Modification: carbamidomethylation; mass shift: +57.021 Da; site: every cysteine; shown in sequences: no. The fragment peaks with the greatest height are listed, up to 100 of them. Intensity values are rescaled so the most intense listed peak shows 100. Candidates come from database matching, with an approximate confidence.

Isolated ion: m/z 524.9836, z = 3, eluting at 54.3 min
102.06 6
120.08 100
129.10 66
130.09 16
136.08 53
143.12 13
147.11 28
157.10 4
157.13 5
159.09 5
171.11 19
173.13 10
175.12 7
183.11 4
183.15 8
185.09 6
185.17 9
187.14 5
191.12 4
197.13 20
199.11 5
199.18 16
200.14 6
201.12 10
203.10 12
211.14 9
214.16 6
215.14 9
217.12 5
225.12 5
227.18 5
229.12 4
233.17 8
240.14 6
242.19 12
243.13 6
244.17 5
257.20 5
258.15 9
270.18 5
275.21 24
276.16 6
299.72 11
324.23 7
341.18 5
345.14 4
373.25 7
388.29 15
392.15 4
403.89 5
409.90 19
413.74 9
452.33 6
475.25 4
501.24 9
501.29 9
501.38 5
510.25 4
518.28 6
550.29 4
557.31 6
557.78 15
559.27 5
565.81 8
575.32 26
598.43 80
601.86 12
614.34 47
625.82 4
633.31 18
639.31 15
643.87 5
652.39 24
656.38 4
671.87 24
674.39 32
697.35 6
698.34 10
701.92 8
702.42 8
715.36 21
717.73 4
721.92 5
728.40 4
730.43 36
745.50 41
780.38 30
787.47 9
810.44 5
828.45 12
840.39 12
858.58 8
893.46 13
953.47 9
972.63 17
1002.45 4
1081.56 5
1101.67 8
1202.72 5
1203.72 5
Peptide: IGVTTENIFPIIKK (prob. 0.99)
PTMs: none
Elemental formula: C74H125N17O20
Mass error: +0.2 ppm
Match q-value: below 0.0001
Observed mass: 1571.929 Da
Residues the ladder does not order: none
Peak annotations: 102.06 = E immonium, 120.08 = F immonium, 129.10 = y1-18, 130.09 = y1-17, 143.12 = a2, 147.11 = y1, 157.10 = internal-GV, 171.11 = b2, 173.13 = internal-VT-28, 183.11 = internal-VT-18, 183.15 = internal-PI-28, 185.09 = internal-TT-18, 199.18 = internal-II-28, 201.12 = internal-VT, 203.10 = internal-TT, 211.14 = internal-PI, 227.18 = internal-II, 240.14 = internal-GVT-18, 242.19 = a3, 257.20 = y2-18, 258.15 = internal-GVT, 270.18 = b3, 275.21 = y2, 299.72 = y5^2+, 324.23 = internal-PII, 345.14 = internal-TEN, 373.25 = y6^2+, 388.29 = y3, 452.33 = internal-PIIK, 501.38 = y4, 598.43 = y5, 601.86 = y10^2+, 643.87 = y11-17^2+, 652.39 = y11^2+, 697.35 = b7-18, 698.34 = b7-17, 701.92 = y12^2+, 702.42 = y12^2+ iso1, 715.36 = b7, 721.92 = y13-17^2+, 730.43 = y13^2+, 745.50 = y6, 810.44 = b8-18, 828.45 = b8, 858.58 = y7, 972.63 = y8, 1101.67 = y9, 1202.72 = y10, 1203.72 = y10 iso1

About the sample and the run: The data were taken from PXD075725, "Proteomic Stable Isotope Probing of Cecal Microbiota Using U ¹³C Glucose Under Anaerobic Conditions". Experimental condition: organism: mouse cecal microbiota; treatment: 100% U-13C glucose labelling; medium: deoxygenated M9 medium with 0.3 g/L sodium thioglycolate; setting: anaerobic incubation. Digestion of the proteins employed trypsin. Fragmentation by HCD; spectra measured on Orbitrap Fusion Lumos.